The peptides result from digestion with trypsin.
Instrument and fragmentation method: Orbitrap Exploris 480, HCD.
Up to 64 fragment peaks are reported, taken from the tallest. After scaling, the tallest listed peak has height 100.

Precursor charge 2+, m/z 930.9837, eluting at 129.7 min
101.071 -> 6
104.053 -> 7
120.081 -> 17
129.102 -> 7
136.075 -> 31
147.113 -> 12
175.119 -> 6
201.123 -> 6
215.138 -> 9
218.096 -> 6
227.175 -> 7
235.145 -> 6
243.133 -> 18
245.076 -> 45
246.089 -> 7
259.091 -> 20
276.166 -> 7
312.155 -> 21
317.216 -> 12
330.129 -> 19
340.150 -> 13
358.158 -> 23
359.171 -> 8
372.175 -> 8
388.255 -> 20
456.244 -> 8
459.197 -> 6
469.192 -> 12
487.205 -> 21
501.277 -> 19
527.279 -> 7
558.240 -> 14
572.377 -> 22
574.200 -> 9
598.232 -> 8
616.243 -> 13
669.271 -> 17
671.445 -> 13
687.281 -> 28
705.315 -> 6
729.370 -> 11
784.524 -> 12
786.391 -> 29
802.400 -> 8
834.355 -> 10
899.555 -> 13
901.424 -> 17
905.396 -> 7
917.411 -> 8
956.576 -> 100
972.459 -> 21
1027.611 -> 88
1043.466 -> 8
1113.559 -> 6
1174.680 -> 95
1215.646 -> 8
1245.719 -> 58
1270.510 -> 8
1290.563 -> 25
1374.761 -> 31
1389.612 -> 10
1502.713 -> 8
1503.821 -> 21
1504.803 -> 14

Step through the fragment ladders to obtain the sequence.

The neutral mass of the precursor (m/z 930.9837, 2+) is 1859.953 Da.

The y ladder begins at 19.018 (water plus a proton) and is read from the C-terminus:
y1 147.113: +128.095 = K
y3 317.216: +170.103 = a gap consistent with A + V, or G + L/I
y4 388.255: +71.039 = A
y6 572.377: +184.122 = a gap consistent with A + L/I
y7 671.445: +99.068 = V
y8 784.524: +113.079 = L/I
y9 899.555: +115.031 = D
y10 956.576: +57.021 = G
y11 1027.611: +71.035 = A
y12 1174.680: +147.069 = F
y13 1245.719: +71.039 = A
y14 1374.761: +129.042 = E
y15 1503.821: +129.060 = E
From the last y ion up to MH+: 357.14 = a gap that this step does not resolve

Here is the b series, read from the N-terminus and starting from a proton (1.007):
b2 245.076: +244.069 = a gap consistent with D + E, or M(+15.99) + P
b3 358.158: +113.082 = L/I
b4 487.205: +129.047 = E
b5 616.243: +129.038 = E
b6 687.281: +71.038 = A
b7 834.355: +147.074 = F
b8 905.396: +71.041 = A

Result: [244.069]LEEAFAGDLV[184.122]A[170.103]K, incomplete where a mass is shown. L is written for L/I.

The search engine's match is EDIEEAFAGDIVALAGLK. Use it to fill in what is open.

Gap 244.069 -> ED (244.070)
Gap 184.122 -> AL (184.121)
Gap 170.103 -> GL (170.106)
The whole peptide comes to 1859.952 Da, against 1859.953 measured.

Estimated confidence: 99%
Marked peaks:
imm. F: 120.081
y1-H2O: 129.102
y1: 147.113
int. IE-CO: 215.138
int. IE: 243.133
b2: 245.076
int. EE: 259.091
y3: 317.216
int. EEA: 330.129
b3-H2O: 340.150
b3: 358.158
int. IEE: 372.175
y4: 388.255
b4-H2O: 469.192
b4: 487.205
y6: 572.377
b5-H2O: 598.232
b5: 616.243
b6-H2O: 669.271
y7: 671.445
b6: 687.281
y8: 784.524
b7: 834.355
y9: 899.555
b8: 905.396
y10: 956.576
y11: 1027.611
y12: 1174.680
y13: 1245.719
y14: 1374.761
y15: 1503.821
Looks chimeric with: NMITGAAQM[Oxidation]DGAILVC[Carbamidomethyl]SAADGPMPQTR [z=3] - y1 175.119, b2 246.089, y2 276.166, y4 501.277, y6 729.370, y7 786.391, y8 901.424, y9 972.459, y12 1290.563, y14 1502.713